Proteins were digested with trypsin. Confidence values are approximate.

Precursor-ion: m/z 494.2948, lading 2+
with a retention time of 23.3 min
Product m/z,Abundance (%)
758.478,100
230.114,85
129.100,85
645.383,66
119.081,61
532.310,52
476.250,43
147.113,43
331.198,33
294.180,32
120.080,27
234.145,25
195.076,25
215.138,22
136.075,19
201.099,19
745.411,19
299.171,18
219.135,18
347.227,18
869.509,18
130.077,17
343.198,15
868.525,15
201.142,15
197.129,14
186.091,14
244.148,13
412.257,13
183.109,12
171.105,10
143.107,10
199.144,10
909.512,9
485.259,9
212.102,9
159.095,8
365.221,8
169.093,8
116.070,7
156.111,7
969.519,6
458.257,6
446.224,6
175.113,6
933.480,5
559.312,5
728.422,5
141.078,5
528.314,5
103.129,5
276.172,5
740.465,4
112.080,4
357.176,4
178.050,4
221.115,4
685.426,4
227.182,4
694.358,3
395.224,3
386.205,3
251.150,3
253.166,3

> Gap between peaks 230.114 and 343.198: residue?
The gap amounts to 113.084; the matching residue is leucine or isoleucine (L/I) at residue mass 113.084.

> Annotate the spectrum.
y1	147.11
y2	234.15
y3	347.23
y5	532.31
y7	758.48
b2	230.11
b3	343.20
y4-NH3	458.26
y7-H2O	740.47
y8-H2O	868.53
y8-NH3	869.51
b2-H2O	212.10
internal-LGQ	299.17
internal-GQLS	386.21
internal-QLLG	412.26

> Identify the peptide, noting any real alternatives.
{"TQLLGQLSK": "99%"}

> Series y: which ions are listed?
y1, y2, y3, y5 and y7.